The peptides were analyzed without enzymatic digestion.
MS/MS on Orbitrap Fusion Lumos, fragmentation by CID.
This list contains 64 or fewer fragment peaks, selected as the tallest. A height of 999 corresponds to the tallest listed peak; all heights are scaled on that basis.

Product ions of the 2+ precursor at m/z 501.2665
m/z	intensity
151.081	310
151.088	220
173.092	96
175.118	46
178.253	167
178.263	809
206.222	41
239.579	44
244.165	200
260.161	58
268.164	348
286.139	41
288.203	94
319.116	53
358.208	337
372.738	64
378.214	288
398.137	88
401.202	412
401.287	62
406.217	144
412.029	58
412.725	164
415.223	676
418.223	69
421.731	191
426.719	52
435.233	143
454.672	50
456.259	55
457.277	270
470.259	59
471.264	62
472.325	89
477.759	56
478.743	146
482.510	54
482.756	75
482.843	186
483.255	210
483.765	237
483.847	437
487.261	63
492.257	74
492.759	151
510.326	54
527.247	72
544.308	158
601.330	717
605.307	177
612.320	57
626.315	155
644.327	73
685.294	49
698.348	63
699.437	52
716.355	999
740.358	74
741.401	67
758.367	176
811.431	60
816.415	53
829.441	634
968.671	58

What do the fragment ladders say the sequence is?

The precursor ion at m/z 501.2665 carries charge 2+, so its neutral mass is 1000.518 Da.

The y series goes from the C-terminus, and its starting value is water plus a proton (19.018):
y2 244.165: +225.147 = maybe K + P; order not shown
y3 358.208: +114.043 = N
y4 457.277: +99.069 = V
y5 544.308: +87.031 = S
y6 601.330: +57.022 = G
y7 716.355: +115.025 = D
y8 829.441: +113.086 = L/I
Difference between MH+ and the last y ion: 172.08 = maybe A + T; order not shown

The b ions, taken from the N-terminus, build up from a proton (1.007):
b2 173.092: +172.085 = maybe A + T; order not shown
b4 401.202: +228.110 = maybe D + L/I, or E + V, or M + P; order not shown
b ion 644.327: +243.125 = maybe D + K, or R + S; order not shown
b ion 758.367: +114.040 = N
Between the last b ion and the whole peptide (MH+ - H2O): 225.15 = maybe K + P; order not shown

These steps get as far as {172.085}LDGSVN{225.147}, leaving the gaps open. Any L could be I.

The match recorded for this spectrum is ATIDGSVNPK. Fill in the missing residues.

- AT: calculated 172.085, observed 172.085
- PK: calculated 225.148, observed 225.147
Calculated mass 1000.519 Da; observed 1000.518 Da.

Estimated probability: 0.99
Fragment annotation:
* 173.092 = b2
* 244.165 = y2
* 268.164 = b3-H2O
* 286.139 = internal-IDG
* 358.208 = y3
* 401.202 = b4
* 406.217 = y8-H2O²⁺
* 415.223 = y8²⁺
* 457.277 = y4
* 492.257 = parent-H2O²⁺
* 527.247 = b6-H2O
* 544.308 = y5
* 601.330 = y6
* 626.315 = b7-H2O
* 644.327 = b7
* 698.348 = y7-H2O
* 716.355 = y7
* 740.358 = b8-H2O
* 758.367 = b8
* 811.431 = y8-H2O
* 829.441 = y8